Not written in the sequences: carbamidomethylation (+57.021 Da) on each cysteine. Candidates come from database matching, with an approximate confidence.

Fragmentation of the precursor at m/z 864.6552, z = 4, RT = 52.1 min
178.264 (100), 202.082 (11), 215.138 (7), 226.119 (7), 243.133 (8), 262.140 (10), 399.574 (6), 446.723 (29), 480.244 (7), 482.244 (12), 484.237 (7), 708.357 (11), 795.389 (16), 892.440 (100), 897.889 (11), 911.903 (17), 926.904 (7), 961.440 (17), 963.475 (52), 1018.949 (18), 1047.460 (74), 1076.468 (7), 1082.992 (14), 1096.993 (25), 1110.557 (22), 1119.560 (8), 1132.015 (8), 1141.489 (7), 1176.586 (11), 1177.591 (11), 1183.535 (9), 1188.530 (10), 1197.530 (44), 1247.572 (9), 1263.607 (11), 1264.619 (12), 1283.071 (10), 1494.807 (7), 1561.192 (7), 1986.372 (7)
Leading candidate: LESLSAESHRPPGDCGEVN[+0.9840]GVSGGVAPSVEAFDK
ID confidence: 0.98
Modifications: deamidation on N19 | Chemical formula: C145H227N41O55S | Intensity explained: 73% | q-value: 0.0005 | Protein match: Adenylyl cyclase-associated protein (CAP2, A0A096NL41) | Measured neutral mass: 3454.592 Da | Order taken from the database: L1-E2, S3-R10, G13-E17, V29-E30, A31-F32, D33-K34
Peak annotations:
262.140	y2 +DK
480.244	y4 +AF
708.357	y6 +VE
795.389	y7 +S
892.440	y8 +P
446.723	y8++
963.475	y9 +A
482.244	y9++
1119.560	y11 +GV
1176.586	y12 +G
1263.607	y13 +S
1076.468	y22++
243.133	b2 +LE
1110.557	b10
911.903	b17++
961.440	b18++ +V
1018.949	b19++ +N[+0.9840]
1047.460	b20++ +G
1096.993	b21++ +V
1197.530	b24++ +SGG
1188.530	b24-H2O++
215.138	a2
202.082	internal SGG
484.237	internal PSVEA
1177.591	y12 13C
1264.619	y13 13C

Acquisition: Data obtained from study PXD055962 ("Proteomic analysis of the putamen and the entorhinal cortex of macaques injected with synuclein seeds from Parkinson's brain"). Baboons were injected in the striatum with small or large alpha-synuclein proteopathic seeds purified from Parkinson's disease brains to study prion-like spreading in primates. Proteomics of the putamen (local) and entorhinal cortex (distant) was performed to assess temporal and spatial responses to seed injection. Recorded for this sample: organism: Papio (baboon). The digestion used trypsin. Spectra were acquired by HCD fragmentation; the instrument was Orbitrap Fusion Lumos.